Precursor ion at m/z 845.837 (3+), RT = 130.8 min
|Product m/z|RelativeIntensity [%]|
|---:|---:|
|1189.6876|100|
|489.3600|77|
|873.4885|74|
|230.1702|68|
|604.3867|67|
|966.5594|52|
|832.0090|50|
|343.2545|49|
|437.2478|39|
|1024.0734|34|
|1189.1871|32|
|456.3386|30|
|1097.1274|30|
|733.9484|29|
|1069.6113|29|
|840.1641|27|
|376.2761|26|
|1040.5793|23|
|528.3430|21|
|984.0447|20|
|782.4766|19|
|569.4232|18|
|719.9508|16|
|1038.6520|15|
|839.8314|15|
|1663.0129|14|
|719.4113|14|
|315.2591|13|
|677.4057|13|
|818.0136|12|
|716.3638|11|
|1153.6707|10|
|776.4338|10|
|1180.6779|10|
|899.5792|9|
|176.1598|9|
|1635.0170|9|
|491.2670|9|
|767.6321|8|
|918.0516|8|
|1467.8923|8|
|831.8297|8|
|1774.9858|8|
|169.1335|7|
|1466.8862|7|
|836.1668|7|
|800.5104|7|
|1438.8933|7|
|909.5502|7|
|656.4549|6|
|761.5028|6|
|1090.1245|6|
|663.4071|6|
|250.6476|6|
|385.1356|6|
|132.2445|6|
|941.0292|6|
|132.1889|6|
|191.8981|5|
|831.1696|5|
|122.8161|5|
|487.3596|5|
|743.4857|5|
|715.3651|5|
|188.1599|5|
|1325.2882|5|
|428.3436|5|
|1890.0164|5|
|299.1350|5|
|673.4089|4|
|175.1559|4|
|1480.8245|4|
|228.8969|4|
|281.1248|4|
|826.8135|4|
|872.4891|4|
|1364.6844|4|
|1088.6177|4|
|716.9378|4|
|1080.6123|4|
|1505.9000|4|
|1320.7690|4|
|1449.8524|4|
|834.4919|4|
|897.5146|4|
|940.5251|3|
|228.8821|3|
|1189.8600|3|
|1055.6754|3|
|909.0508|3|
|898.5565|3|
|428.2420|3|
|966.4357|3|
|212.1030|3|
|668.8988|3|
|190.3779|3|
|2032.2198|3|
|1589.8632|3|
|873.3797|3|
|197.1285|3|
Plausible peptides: {"(tmt)-LILSSGVRPNSLPVPGN(deam)DLK(tmt)": 0.99}
Modified residues: a TMT 6/10/11-plex tag on the N-terminus, deamidation on N17 and a TMT 6/10/11-plex tag on K20 | Chemical formula: C108[13C]8H197N27[15N]2O33 | Intensity explained: 72% | Observed mass: 2534.489 Da | Order not fixed by the main ion series: P9-S11
Marked peaks: 489.3600 y2 | 873.4885 y6 | 230.1702 tag ion | 604.3867 y3 | 966.5594 b17++ | 832.0090 b14++ | 343.2545 b1 | 437.2478 y6++ | 1024.0734 b18++ | 456.3386 b2 | 1097.1274 y19++ | 733.9484 b12++ | 1069.6113 y8 | 840.1641 parent-NH3+++ | 376.2761 y1 | 1040.5793 y18++ | 528.3430 b8++ | 984.0447 y17++ | 782.4766 b13++ | 569.4232 b3 | 1038.6520 b8-NH3 | 839.8314 parent-H2O+++ | 1663.0129 b14 | 719.4113 y4 | 315.2591 a1 | 677.4057 b11++ | 776.4338 y5 | 899.5792 b7 | 1635.0170 a14 | 1467.8923 b12 iso1 | 169.1335 int PV-CO | 1466.8862 b12 | 800.5104 b6 | 1438.8933 a12 | 909.5502 b16++ iso1 | 656.4549 b4 | 385.1356 int PGN(deam)D | 941.0292 y16++ iso1 | 743.4857 b5 | 428.3436 a2 | 299.1350 int PNS | 1480.8245 y12 | 281.1248 int PNS-H2O | 1088.6177 y19-NH3++ | 1080.6123 b19++ | 1449.8524 b12-NH3 | 940.5251 y16++ | 1055.6754 b8 | 909.0508 b16++ | 428.2420 y6-H2O++ | 212.1030 int PN | 668.8988 b11-NH3++ | 197.1285 int PV

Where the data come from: Sample species: Lacticaseibacillus rhamnosus. Recorded for this sample: strain: BS-Pro-8 (KCTC 15876BP); material: bacterial vesicles (extracellular vesicles and cell-derived vesicles, pooled); method: TMT 6-plex, nano-LC C18, Orbitrap Exploris 480; tmt channels: extracellular vesicles and cell-derived vesicles. The protein sample was treated with trypsin for digestion. Fragmented by HCD.